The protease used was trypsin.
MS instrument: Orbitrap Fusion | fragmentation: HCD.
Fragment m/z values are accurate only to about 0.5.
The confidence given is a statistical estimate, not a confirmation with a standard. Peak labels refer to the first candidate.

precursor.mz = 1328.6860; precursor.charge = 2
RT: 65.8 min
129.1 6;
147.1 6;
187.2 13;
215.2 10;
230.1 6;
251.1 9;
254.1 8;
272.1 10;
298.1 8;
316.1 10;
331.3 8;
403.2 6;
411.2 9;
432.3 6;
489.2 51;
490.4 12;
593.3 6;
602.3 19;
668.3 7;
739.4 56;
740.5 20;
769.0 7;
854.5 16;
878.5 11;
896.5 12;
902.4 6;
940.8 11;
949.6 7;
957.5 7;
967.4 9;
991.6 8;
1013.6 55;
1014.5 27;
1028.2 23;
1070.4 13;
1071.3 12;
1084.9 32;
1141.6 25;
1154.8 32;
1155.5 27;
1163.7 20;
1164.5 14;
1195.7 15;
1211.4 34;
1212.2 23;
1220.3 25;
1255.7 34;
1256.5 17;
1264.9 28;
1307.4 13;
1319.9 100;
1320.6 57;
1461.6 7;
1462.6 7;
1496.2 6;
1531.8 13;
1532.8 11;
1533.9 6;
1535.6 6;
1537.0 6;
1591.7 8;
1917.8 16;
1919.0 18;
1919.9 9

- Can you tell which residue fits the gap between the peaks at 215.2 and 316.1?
  The two peaks differ by 100.9; this matches threonine (T), residue mass 101.0.

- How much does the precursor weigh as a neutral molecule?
  2655.357 Da = 2 × (m/z − 1.00728).

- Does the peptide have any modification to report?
  None to report.

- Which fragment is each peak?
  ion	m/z
y1	147.1
y3	331.3
y4	432.3
y5	489.2
y6	602.3
y7	739.4
y8	854.5
y9	967.4
y11	1195.7
y16^2	878.5
y19^2	1013.6
b2	215.2
b3	316.1
b14	1461.6
b18	1917.8
b19^2	1028.2
b20^2	1084.9
b22^2	1163.7
b23^2	1220.3
b24^2	1255.7
y1-18	129.1
y9-18	949.6
b3-18	298.1
b4-18	411.2
a2	187.2
p-18^2	1319.9
p-17^2	1320.6
y5 M+1	490.4
y7 M+1	740.5
b14 M+1	1462.6
b18 M+1	1919.0

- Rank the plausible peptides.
  #1 TLTISDNGVGMTRDEVIDHLGTIAK	near certain

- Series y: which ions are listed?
  y1, y3, y4, y5, y6, y7, y8, y9, y11, y16 and y19.

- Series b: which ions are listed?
  b2, b3, b14, b18, b19, b20, b22, b23 and b24.